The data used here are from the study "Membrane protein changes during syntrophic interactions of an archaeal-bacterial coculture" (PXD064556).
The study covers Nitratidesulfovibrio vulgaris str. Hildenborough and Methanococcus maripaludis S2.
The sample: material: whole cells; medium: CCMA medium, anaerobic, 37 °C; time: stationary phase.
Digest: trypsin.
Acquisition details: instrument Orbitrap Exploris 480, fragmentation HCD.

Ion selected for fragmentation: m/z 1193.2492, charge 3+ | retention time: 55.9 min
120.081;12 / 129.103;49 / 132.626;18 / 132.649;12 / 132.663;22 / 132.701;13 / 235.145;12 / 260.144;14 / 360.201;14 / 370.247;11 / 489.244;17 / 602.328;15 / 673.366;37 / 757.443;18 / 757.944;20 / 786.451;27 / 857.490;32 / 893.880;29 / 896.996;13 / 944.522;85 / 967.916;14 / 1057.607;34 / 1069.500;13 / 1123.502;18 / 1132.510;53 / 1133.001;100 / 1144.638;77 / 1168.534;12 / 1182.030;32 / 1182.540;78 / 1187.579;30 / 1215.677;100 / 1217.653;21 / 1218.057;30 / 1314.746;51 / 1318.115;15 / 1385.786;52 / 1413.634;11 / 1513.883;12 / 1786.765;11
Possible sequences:
#1 VYSATERDFTNEEEDFMKAVASISAIAIENAR: firm, 99%
Mods: none | Formula: C154H241N41O55S | Share of listed intensity explained: 82% | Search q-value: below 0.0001 | Source protein: GAF domain protein (DVU_0566, Q72EL2) | Position in protein: 132-163 | Species: Nitratidesulfovibrio vulgaris | Measured neutral mass: 3576.726 Da | Stretches of unproven order: V1-F9, T10-E12, E13-D15, F16-M17, N30-R32
Annotation:
  120.081 imm(F)
  235.145 a2
  260.144 int. MK
  360.201 y3
  370.247 int. KAVA
  489.244 y4
  602.328 y5
  673.366 y6
  757.443 y15++
  757.944 y15++ isotope
  786.451 y7
  857.490 y8
  893.880 b15++
  944.522 y9
  1057.607 y10
  1069.500 b9
  1123.502 b19-H2O++
  1132.510 b19++
  1133.001 b19++ isotope
  1144.638 y11
  1182.030 b20++
  1182.540 b20++ isotope
  1187.579 prec-NH3+++
  1215.677 y12
  1314.746 y13
  1385.786 y14
  1413.634 b12
  1513.883 y15
  1786.765 b15